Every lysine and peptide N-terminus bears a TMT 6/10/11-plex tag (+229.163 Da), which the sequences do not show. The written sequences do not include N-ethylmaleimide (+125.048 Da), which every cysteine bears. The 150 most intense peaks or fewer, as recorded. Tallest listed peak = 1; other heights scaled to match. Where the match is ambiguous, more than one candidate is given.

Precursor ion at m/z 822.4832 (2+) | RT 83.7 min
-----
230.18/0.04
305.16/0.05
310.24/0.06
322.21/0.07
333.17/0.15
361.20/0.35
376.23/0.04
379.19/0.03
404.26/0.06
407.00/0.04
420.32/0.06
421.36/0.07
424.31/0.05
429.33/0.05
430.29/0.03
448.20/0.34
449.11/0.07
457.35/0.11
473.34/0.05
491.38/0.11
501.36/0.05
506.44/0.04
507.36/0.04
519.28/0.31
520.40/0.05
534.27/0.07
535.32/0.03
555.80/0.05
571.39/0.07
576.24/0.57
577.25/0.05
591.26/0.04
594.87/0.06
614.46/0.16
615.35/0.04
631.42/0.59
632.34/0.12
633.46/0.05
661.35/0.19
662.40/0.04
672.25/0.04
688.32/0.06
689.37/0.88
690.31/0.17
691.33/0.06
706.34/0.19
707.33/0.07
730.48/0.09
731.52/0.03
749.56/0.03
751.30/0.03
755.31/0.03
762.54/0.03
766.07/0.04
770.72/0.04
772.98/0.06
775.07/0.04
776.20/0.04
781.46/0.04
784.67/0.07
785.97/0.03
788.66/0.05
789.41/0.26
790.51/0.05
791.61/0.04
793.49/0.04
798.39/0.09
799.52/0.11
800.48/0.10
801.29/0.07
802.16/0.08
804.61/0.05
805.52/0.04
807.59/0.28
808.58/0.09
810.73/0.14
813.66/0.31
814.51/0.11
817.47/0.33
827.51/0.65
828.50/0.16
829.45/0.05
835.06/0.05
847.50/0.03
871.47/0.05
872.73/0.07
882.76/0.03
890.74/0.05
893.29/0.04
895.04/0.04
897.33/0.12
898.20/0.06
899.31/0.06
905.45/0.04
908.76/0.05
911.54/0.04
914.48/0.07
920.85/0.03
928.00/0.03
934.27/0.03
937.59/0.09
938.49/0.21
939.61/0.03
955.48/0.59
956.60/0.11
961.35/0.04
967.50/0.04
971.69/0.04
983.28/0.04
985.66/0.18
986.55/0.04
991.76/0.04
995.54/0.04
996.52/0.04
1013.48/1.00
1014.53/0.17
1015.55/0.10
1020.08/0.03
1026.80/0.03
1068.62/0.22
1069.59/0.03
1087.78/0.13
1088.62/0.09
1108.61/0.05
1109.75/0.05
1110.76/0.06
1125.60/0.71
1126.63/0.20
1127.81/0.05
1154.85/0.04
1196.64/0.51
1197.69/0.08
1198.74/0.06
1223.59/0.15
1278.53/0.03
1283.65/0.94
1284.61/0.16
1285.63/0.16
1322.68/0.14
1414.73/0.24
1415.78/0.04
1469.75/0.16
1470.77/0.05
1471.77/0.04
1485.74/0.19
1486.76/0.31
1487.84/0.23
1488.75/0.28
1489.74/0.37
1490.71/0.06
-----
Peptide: MSAGLQPVPIVFR
Confidence in the match: 0.99
Runners-up: -
Mods: only the fixed ones
Formula: C73[13C]4H127N18[15N]O18S
Calculated mass: 1642.9432 Da
Backbone bonds with an ion: 12 of 12
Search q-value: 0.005
Precursor neutral mass: 1642.952 Da
Specificity: one end was not made by the enzyme
Peak annotations:
| m/z | ion |
|---|---|
| 305.16 | y(2)-NH3 |
| 322.21 | y(2) |
| 333.17 | a(1) |
| 361.20 | b(1) |
| 421.36 | y(3) |
| 448.20 | b(2) |
| 449.11 | b(2) isotope |
| 491.38 | a(3) |
| 519.28 | b(3) |
| 520.40 | b(3) isotope |
| 534.27 | y(4) |
| 535.32 | y(4) isotope |
| 576.24 | b(4) |
| 577.25 | b(4) isotope |
| 631.42 | y(5) |
| 632.34 | y(5) isotope |
| 661.35 | a(5) |
| 689.37 | b(5) |
| 690.31 | b(5) isotope |
| 730.48 | y(6) |
| 731.52 | y(6) isotope |
| 789.41 | a(6) |
| 813.66 | precursor-H2O++ |
| 817.47 | b(6) |
| 827.51 | y(7) |
| 828.50 | y(7) isotope |
| 914.48 | b(7) |
| 938.49 | y(8)-NH3 |
| 939.61 | y(8)-NH3 isotope |
| 955.48 | y(8) |
| 956.60 | y(8) isotope |
| 995.54 | b(8)-H2O |
| 996.52 | b(8)-NH3 |
| 1013.48 | b(8) |
| 1014.53 | b(8) isotope |
| 1068.62 | y(9) |
| 1069.59 | y(9) isotope |
| 1108.61 | y(10)-NH3 |
| 1125.60 | y(10) |
| 1126.63 | y(10) isotope |
| 1196.64 | y(11) |
| 1197.69 | y(11) isotope |
| 1223.59 | b(10) |
| 1283.65 | y(12) |
| 1284.61 | y(12) isotope |
| 1322.68 | b(11) |
| 1469.75 | b(12) |
| 1470.77 | b(12) isotope |

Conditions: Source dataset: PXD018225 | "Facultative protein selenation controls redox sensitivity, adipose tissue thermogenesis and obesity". Sample: Mus musculus. Protein digestion was performed with trypsin. The instrument in this experiment was LTQ Orbitrap Velos; ions were fragmented by CID. Fragments were measured at unit resolution, so match them within 0.5 m/z.